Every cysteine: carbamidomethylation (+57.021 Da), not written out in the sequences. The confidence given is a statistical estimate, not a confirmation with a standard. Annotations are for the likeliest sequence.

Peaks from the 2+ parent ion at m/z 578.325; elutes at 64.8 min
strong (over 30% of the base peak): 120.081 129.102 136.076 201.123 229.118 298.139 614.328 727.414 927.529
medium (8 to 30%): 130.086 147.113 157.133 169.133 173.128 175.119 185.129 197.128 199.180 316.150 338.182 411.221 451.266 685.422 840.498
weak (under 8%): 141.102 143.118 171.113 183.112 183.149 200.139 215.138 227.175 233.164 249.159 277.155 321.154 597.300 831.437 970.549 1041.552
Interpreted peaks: 175.119 y1+, 338.182 y2+, 451.266 y3+, 614.328 y4+, 727.414 y5+, 840.498 y6+, 927.529 y7+, 229.118 b2+, 316.150 b3+, 321.154 y2-NH3+, 597.300 y4-NH3+, 298.139 b3-H2O+, 411.221 b4-H2O+, 201.123 a2+, 199.180 II-CO internal, 227.175 II internal, 249.159 IY-CO internal, 277.155 IY internal, 136.076 Imm-Y
Likeliest peptide: DLSIIYLYR
Probability correct: 0.99
Other contenders: none found
Mods: none
Theoretical neutral mass: 1154.6336 Da
Matched intensity: 68%
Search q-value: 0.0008
Residues the ladder does not order: D1-L2

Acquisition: The protein sample was treated with trypsin for digestion. Method used for fragmentation: HCD.